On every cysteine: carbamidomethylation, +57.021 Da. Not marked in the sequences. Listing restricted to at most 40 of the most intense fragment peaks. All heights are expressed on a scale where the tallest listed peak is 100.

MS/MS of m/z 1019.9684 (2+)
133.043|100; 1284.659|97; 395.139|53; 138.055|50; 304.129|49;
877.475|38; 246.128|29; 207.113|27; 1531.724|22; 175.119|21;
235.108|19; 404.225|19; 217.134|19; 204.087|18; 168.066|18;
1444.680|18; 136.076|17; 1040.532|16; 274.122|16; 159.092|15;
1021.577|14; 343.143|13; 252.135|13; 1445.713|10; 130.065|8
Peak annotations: 175.119: y1 +R, 404.225: y4 +TGA, 877.475: y9, 1040.532: y10 +Y, 1284.659: y12 +PF, 1444.680: y13 +C, 1531.724: y14 +S, 235.108: b2 +SF, 395.139: b3 +C, 207.113: a2, 246.128: internal-CL-CO, 274.122: internal-CL, 133.043: immonium C(cam), 136.076: immonium Y
Candidates:
1. SFCLSCPFYGTTTITGAR: very high, 99%
Modifications: only the fixed ones | Elemental formula: C89H135N23O28S2 | Calculated mass: 2037.9288 Da | Explained intensity: 69% | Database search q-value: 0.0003 | Source protein: Sushi, von Willebrand factor type A, EGF and pentraxin domain-containing protein 1 (SVEP1, F6Z058) | Position in protein: 1137-1154 | Precursor neutral mass: 2037.922 Da | Order not shown by the fragments: S1-F2, P7-F8, G10-I14, T15-A17

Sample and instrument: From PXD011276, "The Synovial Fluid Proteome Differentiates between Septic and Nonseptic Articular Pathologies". Species of origin: Equus caballus. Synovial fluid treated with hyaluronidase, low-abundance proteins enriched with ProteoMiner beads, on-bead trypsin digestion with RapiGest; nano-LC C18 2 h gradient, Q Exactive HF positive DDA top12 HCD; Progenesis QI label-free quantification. Recorded for this sample: material: synovial fluid; health: osteoarthritis; extract: ProteoMiner low-abundance protein enrichment, on-bead tryptic digest. The peptides result from digestion with trypsin.